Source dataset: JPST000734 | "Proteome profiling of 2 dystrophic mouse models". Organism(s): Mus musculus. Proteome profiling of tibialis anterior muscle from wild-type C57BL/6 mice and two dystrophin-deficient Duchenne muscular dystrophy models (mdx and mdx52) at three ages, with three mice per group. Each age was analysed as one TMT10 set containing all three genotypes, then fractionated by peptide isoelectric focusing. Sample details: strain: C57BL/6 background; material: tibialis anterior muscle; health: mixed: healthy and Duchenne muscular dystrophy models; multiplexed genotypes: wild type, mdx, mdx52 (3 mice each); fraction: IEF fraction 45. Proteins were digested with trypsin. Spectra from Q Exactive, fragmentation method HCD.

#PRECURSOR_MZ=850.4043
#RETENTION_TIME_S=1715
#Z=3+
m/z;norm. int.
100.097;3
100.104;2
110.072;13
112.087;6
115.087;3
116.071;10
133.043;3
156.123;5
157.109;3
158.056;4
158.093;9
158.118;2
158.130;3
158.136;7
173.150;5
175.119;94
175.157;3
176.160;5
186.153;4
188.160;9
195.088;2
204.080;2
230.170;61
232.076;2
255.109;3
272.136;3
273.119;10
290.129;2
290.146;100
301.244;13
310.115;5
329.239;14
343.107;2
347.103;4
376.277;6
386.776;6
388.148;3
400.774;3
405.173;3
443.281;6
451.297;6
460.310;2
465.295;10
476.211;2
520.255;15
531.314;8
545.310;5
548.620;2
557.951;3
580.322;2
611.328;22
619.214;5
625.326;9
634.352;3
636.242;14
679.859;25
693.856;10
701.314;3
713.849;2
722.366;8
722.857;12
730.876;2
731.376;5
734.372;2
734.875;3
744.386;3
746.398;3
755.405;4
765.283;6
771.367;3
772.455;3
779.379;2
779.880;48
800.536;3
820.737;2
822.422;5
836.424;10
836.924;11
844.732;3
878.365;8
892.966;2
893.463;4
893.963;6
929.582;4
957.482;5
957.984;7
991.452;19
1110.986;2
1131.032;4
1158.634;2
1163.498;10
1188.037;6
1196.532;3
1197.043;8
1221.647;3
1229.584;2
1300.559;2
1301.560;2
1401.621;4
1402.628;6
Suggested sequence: (+229.16)-VNK(+229.16)EC(+57.02)C(+57.02)HGDLLEC(+57.02)ADDR
Chance of being right: 99%
Chemical formula: C97[13C]8H171N29[15N]2O36S3 | Monoisotopic mass: 2548.1874 Da | Precursor error: +1.4 ppm | Matched intensity: 69% | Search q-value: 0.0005 | Order not shown by the fragments: none
Annotated peaks: H immonium = 110.072, R-NH3 immonium = 112.087, C(cam) immonium = 133.043, y1-H2O = 157.109, y1-NH3 = 158.093, y1 = 175.119, int HG = 195.088, int C(+57.02)A-CO = 204.080, whole tag = 230.170, int C(+57.02)A = 232.076, y2-H2O = 272.136, y2-NH3 = 273.119, y2 = 290.146, a1 = 301.244, int HGD = 310.115, b1 = 329.239, int C(+57.02)AD = 347.103, y3-NH3 = 388.148, b3^2 = 400.774, y3 = 405.173, b2 = 443.281, b4^2 = 465.295, y4 = 476.211, b5^2 = 545.310, y5-NH3 = 619.214, b6^2 = 625.326, y5 = 636.242, b7^2 = 693.856, b8-NH3^2 = 713.849, b8^2 = 722.366, y6 = 765.283, b9-NH3^2 = 771.367, b9^2 = 779.880, b3 = 800.536, b10^2 = 836.424, b10^2 iso1 = 836.924, prec-NH3^3 = 844.732, y7 = 878.365, b11^2 = 892.966, b4 = 929.582, b12^2 = 957.482, b12^2 iso1 = 957.984, y8 = 991.452, y16^2 = 1110.986, y10 = 1163.498, b16^2 = 1188.037, y11 = 1300.559, y11 iso1 = 1301.560